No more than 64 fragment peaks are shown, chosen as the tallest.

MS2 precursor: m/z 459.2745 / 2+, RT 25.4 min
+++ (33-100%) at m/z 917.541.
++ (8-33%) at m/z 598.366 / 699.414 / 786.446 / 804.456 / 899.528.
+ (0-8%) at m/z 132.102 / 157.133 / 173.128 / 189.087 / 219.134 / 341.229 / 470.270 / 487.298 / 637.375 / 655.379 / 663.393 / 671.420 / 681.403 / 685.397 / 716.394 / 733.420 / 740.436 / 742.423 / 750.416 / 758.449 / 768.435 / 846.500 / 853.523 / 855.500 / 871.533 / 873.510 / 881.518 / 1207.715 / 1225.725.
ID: ALREKTSL
How sure: confident, 99%
Mods: none; Precursor mass error: +0.3 ppm; Matched intensity: 70%; Cleavages seen: 7 of 7; From protein: Hyaluronan mediated motility receptor (HMMR, O75330); Organism: Homo sapiens; Precursor neutral mass: 916.534 Da; Residues the ladder does not order: none
Peak annotations: 132.102 y1, 219.134 y2, 733.420 y6, 846.500 y7, 341.229 b3, 470.270 b4, 598.366 b5, 699.414 b6, 786.446 b7, 716.394 y6-NH3, 681.403 b6-H2O, 768.435 b7-H2O, 157.133 a2, 671.420 a6, 758.449 a7, 917.541 p

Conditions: Origin (species): Homo sapiens. Recorded for this sample: strain: C8166; material: T cell line cells; treatment: HIV-1 IIIB infection; extract: HLA class I-bound peptides (W6/32 immunoprecipitation). The samples were not digested with a protease. Spectra were acquired on Orbitrap Fusion Lumos.